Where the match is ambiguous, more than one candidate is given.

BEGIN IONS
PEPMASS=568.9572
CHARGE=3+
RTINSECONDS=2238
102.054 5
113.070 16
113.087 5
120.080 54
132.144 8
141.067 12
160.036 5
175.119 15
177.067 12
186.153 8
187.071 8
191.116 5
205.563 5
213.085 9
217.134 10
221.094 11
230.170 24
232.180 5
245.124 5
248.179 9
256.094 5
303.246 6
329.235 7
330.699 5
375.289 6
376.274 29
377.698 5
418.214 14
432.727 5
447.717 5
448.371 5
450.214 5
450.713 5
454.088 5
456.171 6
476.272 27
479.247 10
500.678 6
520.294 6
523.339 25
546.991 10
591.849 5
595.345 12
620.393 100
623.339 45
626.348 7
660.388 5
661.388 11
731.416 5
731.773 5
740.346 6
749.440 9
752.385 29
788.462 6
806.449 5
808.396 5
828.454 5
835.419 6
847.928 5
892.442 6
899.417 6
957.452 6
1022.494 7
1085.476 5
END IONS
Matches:
- [+229.1629]-VM[+15.9949]FEM[+15.9949]GEPFK[+229.1629]	90%
Formula: C72[13C]8H123N13[15N]2O21S2
Share of listed intensity explained: 56%
Bonds covered: 9 of 9
Protein match: Aminotran_1_2 domain-containing protein (HaLaN_04431, A0A699YGJ6)
Protein positions: 103-112
Precursor neutral mass: 1703.850 Da
Peak labels:
immonium E 102.054
immonium F 120.080
GE internal 187.071
cleaved tag 230.170
b1 329.235
y1 376.274
b2 476.272
y2 523.339
a3 595.345
y3 620.393
b3 623.339
y4-H2O 731.416
y4 749.440
b4 752.385
y5 806.449
b5-CH4SO 835.419
b6-CH4SO 892.442
b5 899.417
b7 1085.476

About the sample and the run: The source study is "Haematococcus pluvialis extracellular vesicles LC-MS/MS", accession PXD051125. The sample: organism: Haematococcus pluvialis; material: extracellular vesicles from culture medium; treatment: high light (350 µmol/m2/s) and sodium acetate (45 mM) stress; extract: exosome protein extraction kit, tryptic peptides; method: TMT labelling, HPLC fractionation, LC-MS/MS. Enzyme: trypsin.